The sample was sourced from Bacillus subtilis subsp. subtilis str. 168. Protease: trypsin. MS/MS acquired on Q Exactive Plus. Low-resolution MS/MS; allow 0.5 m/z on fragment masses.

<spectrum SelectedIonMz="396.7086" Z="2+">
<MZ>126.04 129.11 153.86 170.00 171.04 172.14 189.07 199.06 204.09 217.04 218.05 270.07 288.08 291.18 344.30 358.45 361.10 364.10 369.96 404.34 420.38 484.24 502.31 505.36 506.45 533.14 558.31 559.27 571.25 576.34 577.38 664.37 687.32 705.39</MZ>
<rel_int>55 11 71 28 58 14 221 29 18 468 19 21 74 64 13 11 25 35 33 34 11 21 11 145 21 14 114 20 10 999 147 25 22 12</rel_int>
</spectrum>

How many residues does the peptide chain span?
8 residues.

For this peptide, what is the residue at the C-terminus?
K, lysine.

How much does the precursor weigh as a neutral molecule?
Evaluating 2 × (m/z − 1.00728) gives 791.403 Da.

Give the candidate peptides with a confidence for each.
{"SEATLSGK": "99%"}

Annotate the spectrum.
576.34 = y(6); 217.04 = b(2); 189.07 = a(2); 577.38 = y(6)+i; 505.36 = y(5); 558.31 = y(6)-H2O; 288.08 = b(3); 291.18 = y(3); 404.34 = y(4); 199.06 = b(2)-H2O; 361.10 = a(4); 687.32 = y(7)-H2O; 270.07 = b(3)-H2O; 506.45 = y(5)+i; 484.24 = b(5)-H2O

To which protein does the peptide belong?
DNA topoisomerase 4 subunit B (parE, Q59192), residues 404 to 411.

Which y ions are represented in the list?
y3, y4, y5 and y6.

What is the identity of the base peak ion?
Peak m/z 576.34 -> y(6): the last 6 residues (ATLSGK), charge 1+.

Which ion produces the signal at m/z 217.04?
Ion: b(2). m/z: 217.04. Corresponds to the first 2 residues (SE), charge 1+.